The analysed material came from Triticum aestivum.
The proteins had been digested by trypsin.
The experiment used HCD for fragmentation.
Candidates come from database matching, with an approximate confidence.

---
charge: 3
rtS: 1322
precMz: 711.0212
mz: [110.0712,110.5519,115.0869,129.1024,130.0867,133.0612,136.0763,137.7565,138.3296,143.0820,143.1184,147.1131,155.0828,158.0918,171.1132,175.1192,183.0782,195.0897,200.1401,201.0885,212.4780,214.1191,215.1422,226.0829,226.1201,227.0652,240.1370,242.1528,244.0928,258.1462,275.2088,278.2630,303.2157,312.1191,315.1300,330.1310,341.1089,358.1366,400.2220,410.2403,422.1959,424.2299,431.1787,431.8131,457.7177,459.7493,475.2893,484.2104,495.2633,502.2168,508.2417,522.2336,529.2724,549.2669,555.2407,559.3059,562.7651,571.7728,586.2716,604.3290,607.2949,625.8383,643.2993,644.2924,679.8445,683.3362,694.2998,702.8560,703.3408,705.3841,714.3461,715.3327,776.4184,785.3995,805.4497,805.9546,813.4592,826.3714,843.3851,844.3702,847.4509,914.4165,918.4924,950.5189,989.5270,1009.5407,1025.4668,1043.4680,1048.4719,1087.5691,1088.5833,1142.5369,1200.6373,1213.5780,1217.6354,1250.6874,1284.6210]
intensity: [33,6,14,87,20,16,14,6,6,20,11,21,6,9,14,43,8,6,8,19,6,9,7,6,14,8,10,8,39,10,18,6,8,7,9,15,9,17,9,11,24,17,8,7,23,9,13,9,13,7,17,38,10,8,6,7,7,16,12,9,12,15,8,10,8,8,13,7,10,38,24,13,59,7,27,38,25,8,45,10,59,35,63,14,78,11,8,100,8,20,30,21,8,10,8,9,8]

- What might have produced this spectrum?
  KEAAEGQEAEVAAAATEEAKK 0.99

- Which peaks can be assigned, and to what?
  115.0869 AA-CO internal; 129.1024 y1-H2O+; 130.0867 y1-NH3+; 143.0820 AA internal; 143.1184 VA-CO internal; 147.1131 y1+; 171.1132 VA internal; 183.0782 EA-H2O internal; 200.1401 AK internal; 201.0885 EA internal; 214.1191 AAA internal; 240.1370 b2-H2O+; 242.1528 VAA internal; 258.1462 b2+; 275.2088 y2+; 312.1191 EAE-H2O internal; 315.1300 EGQ internal; 330.1310 EAE internal; 400.2220 b4+; 422.1959 b8++; 424.2299 y8++; 431.1787 ATEE internal; 457.7177 b9++; 459.7493 y9++; 475.2893 y4+; 495.2633 y10++; 522.2336 b10++; 562.7651 b11-H2O++; 571.7728 b11++; 604.3290 y5+; 607.2949 b12++; 705.3841 y6+; 714.3461 b7+; 776.4184 y7+; 826.3714 b8-NH3+; 843.3851 b8+; 847.4509 y8+; 914.4165 b9+; 918.4924 y9+; 989.5270 y10+; 1025.4668 b10-H2O+; 1043.4680 b10+; 1088.5833 y11+; 1142.5369 b11+; 1213.5780 b12+; 1217.6354 y12+; 1284.6210 b13+

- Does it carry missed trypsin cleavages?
  2 skipped, after K1 and K20.

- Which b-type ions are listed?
  b2, b4, b7, b8, b9, b10, b11, b12 and b13.

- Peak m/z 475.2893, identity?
  m/z 475.2893 is identified as y4+, representing the last 4 residues (EAKK), charge 1+.